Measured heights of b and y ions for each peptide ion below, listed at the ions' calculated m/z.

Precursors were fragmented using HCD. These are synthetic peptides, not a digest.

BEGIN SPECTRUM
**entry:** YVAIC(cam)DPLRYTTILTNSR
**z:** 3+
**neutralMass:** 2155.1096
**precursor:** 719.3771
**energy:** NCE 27
175.119		2.0 = y1
263.139		23.0 = b2
334.176		15.0 = b3
376.194		1.0 = y3
477.242		5.0 = y4
590.326		5.0 = y5
703.410		3.0 = y6
717.907		24.0 = y12++
775.420		7.0 = y13++
804.457		4.0 = y7
855.436		35.0 = y14++
911.978		18.0 = y15++
947.496		95.0 = y16++
947.990		100.0 = b16++
997.030		5.0 = y17++
END SPECTRUM

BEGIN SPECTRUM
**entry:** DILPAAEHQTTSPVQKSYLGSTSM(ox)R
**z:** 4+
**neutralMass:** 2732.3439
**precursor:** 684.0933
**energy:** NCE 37
175.119		10.0 = y1
229.118		100.0 = b2
342.202		7.0 = b3
409.186		6.0 = y3
490.585		1.0 = y13+++
510.234		4.0 = y4
538.772		1.0 = b10++
573.285		9.0 = y10++
597.266		8.0 = y5
637.314		3.0 = y11++
654.288		41.0 = y6
675.334		2.0 = y18+++
718.348		2.0 = y19+++
735.375		11.0 = y13++
765.706		1.0 = y21+++
767.372		19.0 = y7
778.891		4.0 = y14++
798.057		5.0 = y22+++
829.414		6.0 = y15++
835.752		1.0 = y23+++
847.431		2.0 = b8
873.446		1.0 = y24+++
879.938		4.0 = y16++
930.435		18.0 = y8
943.967		3.0 = y17++
1012.497		2.0 = y18++
1017.467		30.0 = y9
1112.537		1.0 = y20++
1145.562		10.0 = y10
1264.617		2.0 = b12
1273.620		5.0 = y11
1372.689		2.0 = y12
END SPECTRUM

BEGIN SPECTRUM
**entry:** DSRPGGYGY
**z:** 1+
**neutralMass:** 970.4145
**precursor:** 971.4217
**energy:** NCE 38
182.081		5.0 = y1
203.066		12.0 = b2
239.103		15.0 = y2
359.167		43.0 = b3
402.166		8.0 = y3
459.187		3.0 = y4
513.242		3.0 = b5
516.209		4.0 = y5
613.262		63.0 = y6
769.363		5.0 = y7
790.348		7.0 = b8
856.395		100.0 = y8
END SPECTRUM

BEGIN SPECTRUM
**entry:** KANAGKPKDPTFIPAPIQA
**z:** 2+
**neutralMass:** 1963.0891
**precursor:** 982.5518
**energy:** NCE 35
200.139		4.0 = b2
218.114		71.0 = y2
314.182		6.0 = b3
331.198		10.0 = y3
385.219		11.0 = b4
428.250		100.0 = y4
442.241		12.0 = b5
499.287		13.0 = y5
570.336		57.0 = b6
596.340		47.0 = y6
628.343		12.0 = b12++
667.389		7.0 = b7
684.885		26.0 = b13++
697.888		1.0 = y13++
709.424		6.0 = y7
733.412		7.0 = b14++
768.930		10.0 = b15++
795.484		6.0 = b8
817.457		5.0 = b16++
873.999		3.0 = b17++
910.510		29.0 = b9
1007.563		2.0 = b10
1054.593		2.0 = y10
1169.620		3.0 = y11
1255.679		8.0 = b12
1368.763		22.0 = b13
1536.853		4.0 = b15
END SPECTRUM

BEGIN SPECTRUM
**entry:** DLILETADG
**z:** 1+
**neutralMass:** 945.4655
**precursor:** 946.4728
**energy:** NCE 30
191.066		7.0 = y2
229.118		63.0 = b2
262.103		4.0 = y3
342.202		100.0 = b3
363.151		6.0 = y4
455.286		20.0 = b4
492.194		3.0 = y5
584.329		7.0 = b5
605.278		2.0 = y6
685.377		3.0 = b6
END SPECTRUM

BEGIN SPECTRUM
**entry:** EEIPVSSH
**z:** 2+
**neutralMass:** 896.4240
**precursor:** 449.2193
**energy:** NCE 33
156.077		43.0 = y1
243.109		24.0 = y2
259.092		64.0 = b2
263.635		61.0 = y5++
320.177		3.0 = y6++
330.141		58.0 = y3
429.209		21.0 = y4
526.262		100.0 = y5
639.346		8.0 = y6
END SPECTRUM

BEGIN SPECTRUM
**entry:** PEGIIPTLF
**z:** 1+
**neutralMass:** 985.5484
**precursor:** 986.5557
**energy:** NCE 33
227.103		14.0 = b2
279.170		10.0 = y2
284.124		37.0 = b3
380.218		2.0 = y3
397.208		100.0 = b4
477.271		40.0 = y4
510.292		30.0 = b5
590.355		8.0 = y5
607.345		2.0 = b6
708.393		4.0 = b7
821.477		2.0 = b8
END SPECTRUM

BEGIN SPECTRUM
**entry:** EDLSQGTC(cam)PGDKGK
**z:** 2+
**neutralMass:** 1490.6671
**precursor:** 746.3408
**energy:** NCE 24
147.113		2.0 = y1
204.134		18.0 = y2
245.077		15.0 = b2
332.229		34.0 = y3
358.161		14.0 = b3
445.193		8.0 = b4
447.256		3.0 = y4
504.278		2.0 = y5
524.248		9.0 = y10++
567.764		35.0 = y11++
573.251		10.0 = b5
601.330		57.0 = y6
624.306		100.0 = y12++
630.273		2.0 = b6
681.820		13.0 = y13++
731.321		6.0 = b7
761.361		20.0 = y7
862.409		12.0 = y8
891.351		13.0 = b8
919.430		67.0 = y9
1047.489		18.0 = y10
1134.521		24.0 = y11
1160.452		15.0 = b11
1288.547		5.0 = b12
1345.569		5.0 = b13
END SPECTRUM

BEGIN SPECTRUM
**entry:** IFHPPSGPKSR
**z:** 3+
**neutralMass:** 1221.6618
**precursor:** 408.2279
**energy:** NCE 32
175.119		3.0 = y1
244.153		2.0 = y4++
261.160		1.0 = b2
262.151		2.0 = y2
272.664		2.0 = y5++
316.180		5.0 = y6++
364.706		42.0 = y7++
390.246		3.0 = y3
398.219		8.0 = b3
413.233		100.0 = y8++
481.762		4.0 = y9++
487.299		3.0 = y4
544.320		5.0 = y5
631.352		14.0 = y6
728.405		32.0 = y7
825.458		14.0 = y8
END SPECTRUM

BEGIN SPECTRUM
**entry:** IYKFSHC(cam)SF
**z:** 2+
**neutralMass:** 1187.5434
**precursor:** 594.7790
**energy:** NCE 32
166.086		51.0 = y1
253.118		52.0 = y2
277.155		18.0 = b2
388.708		4.0 = b6++
413.149		20.0 = y3
456.705		34.0 = y7++
468.723		5.0 = b7++
512.239		7.0 = b8++
538.237		27.0 = y8++
550.208		32.0 = y4
552.318		6.0 = b4
637.240		27.0 = y5
776.409		14.0 = b6
784.308		56.0 = y6
912.403		100.0 = y7
1075.467		43.0 = y8
END SPECTRUM

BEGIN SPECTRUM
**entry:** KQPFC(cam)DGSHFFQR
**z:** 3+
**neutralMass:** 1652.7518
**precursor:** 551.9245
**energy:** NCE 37
175.119		55.8 = y1
257.161		30.2 = b2
303.178		23.3 = y2
367.690		23.3 = y5++
411.206		2.3 = y6++
439.717		25.6 = y7++
450.246		65.1 = y3
497.230		11.6 = y8++
577.246		62.8 = y9++
597.314		100.0 = y4
650.780		65.1 = y10++
699.306		51.2 = y11++
734.373		48.8 = y5
821.405		18.6 = y6
878.427		93.0 = y7
920.393		7.0 = b8
993.454		62.8 = y8
1153.484		83.8 = y9
1300.553		34.9 = y10
END SPECTRUM

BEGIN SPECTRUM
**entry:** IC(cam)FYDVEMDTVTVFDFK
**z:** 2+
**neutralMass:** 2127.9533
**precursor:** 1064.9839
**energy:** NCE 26
147.113		3.0 = y1
274.122		99.0 = b2
294.181		24.0 = y2
409.208		24.0 = y3
421.190		51.0 = b3
556.277		69.0 = y4
584.254		4.0 = b4
655.345		21.0 = y5
699.281		31.0 = b5
756.393		44.0 = y6
798.349		15.0 = b6
855.461		11.0 = y7
927.392		18.0 = b7
956.509		23.0 = y8
1071.536		37.0 = y9
1202.576		71.0 = y10
1331.619		100.0 = y11
1430.687		25.0 = y12
1545.714		32.0 = y13
1708.777		11.0 = y14
1855.846		10.0 = y15
END SPECTRUM

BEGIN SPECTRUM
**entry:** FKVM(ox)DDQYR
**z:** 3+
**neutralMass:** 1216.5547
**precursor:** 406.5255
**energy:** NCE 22
169.595		1.0 = y2++
175.119		13.0 = y1
233.624		4.0 = y3++
261.641		5.0 = b4++
276.171		15.0 = b2
291.138		3.0 = y4++
319.154		10.0 = b5++
338.182		61.0 = y2
348.651		2.0 = y5++
375.239		5.0 = b3
376.668		33.0 = b6++
422.169		8.0 = y6++
440.697		4.0 = b7++
466.241		56.0 = y3
471.703		26.0 = y7++
522.274		8.0 = b4
535.750		100.0 = y8++
581.268		16.0 = y4
637.301		9.0 = b5
696.295		19.0 = y5
752.328		8.0 = b6
843.330		4.0 = y6
880.387		2.0 = b7
END SPECTRUM

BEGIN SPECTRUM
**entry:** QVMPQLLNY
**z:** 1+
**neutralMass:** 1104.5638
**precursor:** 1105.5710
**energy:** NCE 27
228.134		12.0 = b2
296.124		4.0 = y2
359.175		13.0 = b3
409.208		1.0 = y3
456.228		8.0 = b4
522.292		6.0 = y4
584.286		7.0 = b5
697.370		23.0 = b6
747.404		100.0 = y6
810.454		16.0 = b7
878.444		22.0 = y7
924.497		6.0 = b8
END SPECTRUM